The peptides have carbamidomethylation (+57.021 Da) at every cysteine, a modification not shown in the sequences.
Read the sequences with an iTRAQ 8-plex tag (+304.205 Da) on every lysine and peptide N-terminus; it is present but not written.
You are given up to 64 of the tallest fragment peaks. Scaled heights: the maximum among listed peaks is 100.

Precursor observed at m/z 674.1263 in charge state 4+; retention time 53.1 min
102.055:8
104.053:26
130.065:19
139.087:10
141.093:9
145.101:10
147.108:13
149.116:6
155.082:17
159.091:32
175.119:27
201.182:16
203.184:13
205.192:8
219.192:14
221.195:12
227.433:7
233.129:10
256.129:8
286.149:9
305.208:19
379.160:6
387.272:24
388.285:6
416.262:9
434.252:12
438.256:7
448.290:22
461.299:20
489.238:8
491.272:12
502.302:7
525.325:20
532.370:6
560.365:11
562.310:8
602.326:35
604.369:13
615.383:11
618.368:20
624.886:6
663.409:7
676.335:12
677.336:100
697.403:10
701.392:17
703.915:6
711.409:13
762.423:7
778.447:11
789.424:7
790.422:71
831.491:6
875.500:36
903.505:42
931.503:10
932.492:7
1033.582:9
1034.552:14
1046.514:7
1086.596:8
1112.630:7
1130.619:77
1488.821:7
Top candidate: ASKPGWWLLDTEVGEIQR, confident
Modifications: only the fixed ones
Formula: C109[13C]14H193N31[15N]2O34
Precursor error: -1.4 ppm
Backbone bonds with an ion: 9 of 17
Residues whose order the peaks leave open: A1-K3, P4-G5, D10-E12, G14-E15, I16-Q17
Labelled peaks:
102.055:8 [immonium E]
104.053:26 [unknown]
130.065:19 [unknown]
139.087:10 [unknown]
141.093:9 [unknown]
145.101:10 [unknown]
147.108:13 [unknown]
149.116:6 [unknown]
155.082:17 [unknown]
159.091:32 [immonium W]
175.119:27 [y1]
201.182:16 [unknown]
203.184:13 [unknown]
205.192:8 [unknown]
219.192:14 [unknown]
221.195:12 [unknown]
227.433:7 [unknown]
233.129:10 [unknown]
256.129:8 [unknown]
286.149:9 [y2-NH3]
305.208:19 [unknown]
379.160:6 [unknown]
387.272:24 [unknown]
388.285:6 [unknown]
416.262:9 [y3]
434.252:12 [unknown]
438.256:7 [unknown]
448.290:22 [b3++]
461.299:20 [unknown]
489.238:8 [unknown]
491.272:12 [unknown]
502.302:7 [unknown]
525.325:20 [b5++]
532.370:6 [unknown]
560.365:11 [unknown]
562.310:8 [unknown]
602.326:35 [y5]
604.369:13 [unknown]
615.383:11 [unknown]
618.368:20 [b6++]
624.886:6 [unknown]
663.409:7 [unknown]
676.335:12 [unknown]
677.336:100 [unknown]
697.403:10 [unknown]
701.392:17 [y6]
703.915:6 [unknown]
711.409:13 [b7++]
762.423:7 [unknown]
778.447:11 [unknown]
789.424:7 [unknown]
790.422:71 [unknown]
831.491:6 [unknown]
875.500:36 [unknown]
903.505:42 [unknown]
931.503:10 [unknown]
932.492:7 [unknown]
1033.582:9 [unknown]
1034.552:14 [unknown]
1046.514:7 [y9]
1086.596:8 [unknown]
1112.630:7 [unknown]
1130.619:77 [b15-H2O++]
1488.821:7 [unknown]
Looks chimeric with: EGADLLMVKPGTPYLDIVR (4+, m/z 674.64): y3 387.27, b2 491.27, b3 562.31, y5 615.38, b4 677.34, y6 778.45, b5 790.42, y7 875.50, b6 903.51, b7 1034.55

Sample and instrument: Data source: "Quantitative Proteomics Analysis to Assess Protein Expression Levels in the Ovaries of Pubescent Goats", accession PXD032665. Sampled organism(s): Capra hircus. Conditions of this sample: strain: Anhui white goat; material: ovary; itraq mix: prepubertal and pubertal ovaries. Proteolysis: trypsin. Spectrometer: Q Exactive HF.